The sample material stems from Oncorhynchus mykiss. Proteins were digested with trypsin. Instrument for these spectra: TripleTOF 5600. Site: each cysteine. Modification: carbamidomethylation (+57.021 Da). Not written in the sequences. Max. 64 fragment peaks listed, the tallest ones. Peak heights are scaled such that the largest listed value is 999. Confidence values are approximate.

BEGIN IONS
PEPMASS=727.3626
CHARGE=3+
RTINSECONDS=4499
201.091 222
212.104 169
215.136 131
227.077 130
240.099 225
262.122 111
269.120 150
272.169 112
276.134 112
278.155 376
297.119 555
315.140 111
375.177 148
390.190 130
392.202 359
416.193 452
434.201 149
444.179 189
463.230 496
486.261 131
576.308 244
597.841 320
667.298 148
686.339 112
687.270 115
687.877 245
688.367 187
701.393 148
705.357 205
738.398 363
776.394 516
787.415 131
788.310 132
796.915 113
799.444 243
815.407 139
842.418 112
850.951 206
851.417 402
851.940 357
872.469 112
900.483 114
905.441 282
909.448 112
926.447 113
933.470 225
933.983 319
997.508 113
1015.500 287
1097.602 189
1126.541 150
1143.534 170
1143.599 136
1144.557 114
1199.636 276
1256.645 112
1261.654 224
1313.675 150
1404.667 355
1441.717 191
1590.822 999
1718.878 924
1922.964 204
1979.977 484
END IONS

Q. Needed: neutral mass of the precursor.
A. The calculation (m/z − 1.00728) × 3 returns 2179.066 Da.

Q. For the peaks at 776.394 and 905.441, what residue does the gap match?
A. It works out to 129.047, which fits glutamate (E) (residue mass 129.043).

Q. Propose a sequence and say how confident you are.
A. EAGGFQDTISRLEAEIANMK
Chance of being right: 99%
Other contenders: none close

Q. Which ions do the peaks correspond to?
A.
b2	201.091
b3-H2O	240.099
int(FQ)	276.134
y2	278.155
b4-H2O	297.119
y3-NH3	375.177
y3	392.202
b5-H2O	444.179
y4	463.230
y5	576.308
b7-H2O	687.270
y12^2+	687.877
y6	705.357
y13^2+	738.398
y7	776.394
b8-H2O	788.310
y15-H2O^2+	850.951
y15-NH3^2+	851.417
y8	905.441
y16^2+	933.470
b11-H2O	1144.557
y11	1261.654
b13	1404.667
y14	1590.822
y15	1718.878
y17	1922.964
y18	1979.977

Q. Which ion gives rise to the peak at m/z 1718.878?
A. m/z 1718.878 corresponds to y15, i.e. the last 15 residues (QDTISRLEAEIANMK), charge 1+.

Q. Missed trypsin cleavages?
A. The sequence shows 1: after R11.